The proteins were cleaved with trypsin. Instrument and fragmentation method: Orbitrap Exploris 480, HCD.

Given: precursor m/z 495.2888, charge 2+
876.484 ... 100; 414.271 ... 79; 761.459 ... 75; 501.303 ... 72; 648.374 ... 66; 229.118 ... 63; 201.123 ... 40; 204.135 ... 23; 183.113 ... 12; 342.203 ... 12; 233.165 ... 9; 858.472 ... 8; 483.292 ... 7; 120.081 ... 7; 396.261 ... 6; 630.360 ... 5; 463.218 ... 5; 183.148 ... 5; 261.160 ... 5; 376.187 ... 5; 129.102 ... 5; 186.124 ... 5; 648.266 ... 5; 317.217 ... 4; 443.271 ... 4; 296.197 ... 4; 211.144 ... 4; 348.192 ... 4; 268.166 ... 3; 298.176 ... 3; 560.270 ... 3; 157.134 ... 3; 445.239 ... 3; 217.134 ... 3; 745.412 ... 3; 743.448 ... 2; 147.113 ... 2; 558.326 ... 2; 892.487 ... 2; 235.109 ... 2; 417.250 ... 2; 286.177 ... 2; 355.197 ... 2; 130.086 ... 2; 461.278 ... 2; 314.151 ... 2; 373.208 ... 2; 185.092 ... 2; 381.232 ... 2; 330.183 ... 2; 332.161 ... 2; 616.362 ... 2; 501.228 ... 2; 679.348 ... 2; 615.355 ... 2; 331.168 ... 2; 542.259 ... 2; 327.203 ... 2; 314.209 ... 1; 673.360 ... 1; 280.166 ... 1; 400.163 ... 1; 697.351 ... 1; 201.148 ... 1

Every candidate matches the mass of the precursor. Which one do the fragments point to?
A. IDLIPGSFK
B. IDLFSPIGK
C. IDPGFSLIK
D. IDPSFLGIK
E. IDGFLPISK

B
The b and y ions that match come to 7 for A, 12 for B, 5 for C, 8 for D and 5 for E.

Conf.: near certain
Ion assignments:
120.081 immonium F
129.102 y1-H2O
130.086 y1-NH3
147.113 y1
183.148 PI-CO internal
185.092 SP internal
186.124 y2-H2O
201.123 a2
204.135 y2
211.144 PI internal
229.118 b2
233.165 LF-CO internal
235.109 FS internal
261.160 LF internal
268.166 PIG internal
280.166 SPI-H2O internal
298.176 SPI internal
314.151 FSP-H2O internal
314.209 a3
317.217 y3
330.183 LFS-H2O internal
332.161 FSP internal
342.203 b3
348.192 LFS internal
355.197 SPIG internal
376.187 DLF internal
381.232 y7++
396.261 y4-H2O
414.271 y4
463.218 DLFS internal
483.292 y5-H2O
501.303 y5
630.360 y6-H2O
648.374 y6
673.360 b6
743.448 y7-H2O
761.459 y7
858.472 y8-H2O
876.484 y8